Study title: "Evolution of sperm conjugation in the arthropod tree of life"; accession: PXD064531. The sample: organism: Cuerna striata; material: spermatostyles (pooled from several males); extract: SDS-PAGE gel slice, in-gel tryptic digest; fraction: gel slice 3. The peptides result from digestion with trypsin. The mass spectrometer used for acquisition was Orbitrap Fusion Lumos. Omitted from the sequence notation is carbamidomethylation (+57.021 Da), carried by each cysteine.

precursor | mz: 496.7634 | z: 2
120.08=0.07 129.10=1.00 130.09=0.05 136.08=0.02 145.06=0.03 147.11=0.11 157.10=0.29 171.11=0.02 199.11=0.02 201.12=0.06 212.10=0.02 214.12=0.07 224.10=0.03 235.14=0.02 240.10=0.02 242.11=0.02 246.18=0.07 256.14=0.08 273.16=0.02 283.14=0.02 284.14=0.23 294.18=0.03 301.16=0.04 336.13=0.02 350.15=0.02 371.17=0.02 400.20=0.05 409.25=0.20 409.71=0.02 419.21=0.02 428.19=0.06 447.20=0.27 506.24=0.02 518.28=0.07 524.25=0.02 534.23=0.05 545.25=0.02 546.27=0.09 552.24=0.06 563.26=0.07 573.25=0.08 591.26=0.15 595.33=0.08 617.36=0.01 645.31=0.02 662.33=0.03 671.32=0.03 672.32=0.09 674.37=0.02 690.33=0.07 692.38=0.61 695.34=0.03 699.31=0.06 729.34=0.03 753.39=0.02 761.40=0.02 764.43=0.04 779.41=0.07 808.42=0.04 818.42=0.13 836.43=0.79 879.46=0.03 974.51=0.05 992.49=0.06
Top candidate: GVGSPWYVK - 99%
Modified residues: none
Chemical formula: C48H69N11O12
Calculated monoisotopic mass: 991.5127 Da
Precursor mass error: -0.5 ppm
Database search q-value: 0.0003
Identified fragments:
120.08=0.07(n/a) 129.10=1.00(a2) 130.09=0.05(y1-NH3) 136.08=0.02(immonium Y) 145.06=0.03(internal GS) 147.11=0.11(y1) 157.10=0.29(b2) 171.11=0.02(n/a) 199.11=0.02(n/a) 201.12=0.06(n/a) 212.10=0.02(n/a) 214.12=0.07(b3) 224.10=0.03(internal GSP-H2O) 235.14=0.02(n/a) 240.10=0.02(n/a) 242.11=0.02(internal GSP) 246.18=0.07(y2) 256.14=0.08(internal PW-CO) 273.16=0.02(n/a) 283.14=0.02(b4-H2O) 284.14=0.23(internal PW) 294.18=0.03(n/a) 301.16=0.04(n/a) 336.13=0.02(n/a) 350.15=0.02(internal WY) 371.17=0.02(internal SPW) 400.20=0.05(n/a) 409.25=0.20(y3) 409.71=0.02(y7-H2O++) 419.21=0.02(n/a) 428.19=0.06(internal GSPW) 447.20=0.27(internal PWY) 506.24=0.02(n/a) 518.28=0.07(n/a) 524.25=0.02(n/a) 534.23=0.05(internal SPWY) 545.25=0.02(n/a) 546.27=0.09(internal PWYV) 552.24=0.06(n/a) 563.26=0.07(n/a) 573.25=0.08(n/a) 591.26=0.15(n/a) 595.33=0.08(y4) 617.36=0.01(n/a) 645.31=0.02(n/a) 662.33=0.03(n/a) 671.32=0.03(n/a) 672.32=0.09(n/a) 674.37=0.02(n/a) 690.33=0.07(n/a) 692.38=0.61(y5) 695.34=0.03(n/a) 699.31=0.06(n/a) 729.34=0.03(b7-H2O) 753.39=0.02(n/a) 761.40=0.02(y6-H2O) 764.43=0.04(n/a) 779.41=0.07(y6) 808.42=0.04(n/a) 818.42=0.13(y7-H2O) 836.43=0.79(y7) 879.46=0.03(n/a) 974.51=0.05(n/a) 992.49=0.06(n/a)